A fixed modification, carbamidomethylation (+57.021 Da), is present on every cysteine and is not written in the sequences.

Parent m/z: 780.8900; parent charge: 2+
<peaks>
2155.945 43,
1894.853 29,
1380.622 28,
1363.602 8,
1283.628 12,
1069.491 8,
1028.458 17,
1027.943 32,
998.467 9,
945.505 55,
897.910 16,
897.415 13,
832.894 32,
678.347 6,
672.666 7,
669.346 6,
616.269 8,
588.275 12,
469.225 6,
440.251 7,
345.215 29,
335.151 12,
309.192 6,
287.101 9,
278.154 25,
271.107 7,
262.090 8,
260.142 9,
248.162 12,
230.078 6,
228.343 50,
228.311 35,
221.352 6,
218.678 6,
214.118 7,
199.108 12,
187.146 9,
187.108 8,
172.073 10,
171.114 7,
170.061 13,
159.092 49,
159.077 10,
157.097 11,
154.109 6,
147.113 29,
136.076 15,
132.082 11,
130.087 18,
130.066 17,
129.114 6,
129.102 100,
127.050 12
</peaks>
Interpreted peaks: {"y1 +K": 147.113, "y2 +M": 278.154, "y6": 678.347, "y9 +PGI": 945.505, "b5": 616.269, "b12": 1283.628, "y1-H2O": 129.102, "y1-NH3": 130.087, "y2-H2O": 260.142, "a2": 187.108, "a5": 588.275, "immonium Y": 136.076}
Best hit: VDYTHPGITAIDMK
Reliability: 90%
Not ruled out: -
Modifications: none
Calculated monoisotopic mass: 1559.7654 Da
Explained intensity: 32%
Observed mass: 1559.765 Da

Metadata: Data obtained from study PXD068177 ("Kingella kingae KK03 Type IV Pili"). The origin of the sample is Kingella kingae PYKK081. The proteins underwent trypsin digestion. Measured on Orbitrap Exploris 480.